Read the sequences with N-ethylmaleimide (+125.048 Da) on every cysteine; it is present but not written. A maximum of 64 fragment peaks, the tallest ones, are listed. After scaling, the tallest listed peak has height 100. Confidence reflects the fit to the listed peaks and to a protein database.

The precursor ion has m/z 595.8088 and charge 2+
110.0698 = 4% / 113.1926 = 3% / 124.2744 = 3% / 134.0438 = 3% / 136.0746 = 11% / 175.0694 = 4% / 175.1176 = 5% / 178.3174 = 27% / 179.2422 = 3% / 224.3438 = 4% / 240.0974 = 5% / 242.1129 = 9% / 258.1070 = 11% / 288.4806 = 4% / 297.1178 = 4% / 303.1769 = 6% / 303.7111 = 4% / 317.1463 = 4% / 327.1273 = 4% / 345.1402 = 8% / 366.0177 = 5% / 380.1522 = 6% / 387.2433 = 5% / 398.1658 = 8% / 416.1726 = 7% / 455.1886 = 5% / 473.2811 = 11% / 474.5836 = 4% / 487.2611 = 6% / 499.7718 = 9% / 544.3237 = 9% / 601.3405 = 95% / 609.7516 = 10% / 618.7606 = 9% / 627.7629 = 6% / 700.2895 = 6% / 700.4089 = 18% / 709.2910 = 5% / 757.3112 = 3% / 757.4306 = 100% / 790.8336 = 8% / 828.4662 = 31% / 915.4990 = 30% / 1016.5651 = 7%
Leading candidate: SSTSAGVGAAVQR - 99%
Monoisotopic mass: 1189.6051 Da | Explained intensity: 66% | From protein: Proteophosphoglycan ppg4 (AAT19DRAFT_16748, A0A2T0A476) | Protein positions: 254-266 | Species: Rhodotorula toruloides | Precursor neutral mass: 1189.603 Da | Peptide ends: one end was not made by the enzyme | Stretches of unproven order: A10-V11
Peak labels:
y_1 +R	175.1176
y_2 +Q	303.1769
y_4 +AV	473.2811
y_5 +A	544.3237
y_6 +G	601.3405
y_7 +V	700.4089
y_8 +G	757.4306
y_9 +A	828.4662
y_10 +S	915.4990
b_2 +SS	175.0694
y_11-H2O^2+	499.7718
b_3-H2O	258.1070
b_4-H2O	345.1402
b_5-H2O	416.1726
int. TSAG	317.1463

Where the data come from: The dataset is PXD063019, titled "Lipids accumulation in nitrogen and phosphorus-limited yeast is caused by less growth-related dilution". Species listed for the study: Yarrowia lipolytica and Rhodotorula toruloides. Sample details: strain: IFO0880; material: cells; method: label-free data-dependent acquisition, Orbitrap Fusion Lumos. Proteolysis: trypsin. Peptide fragmentation: HCD.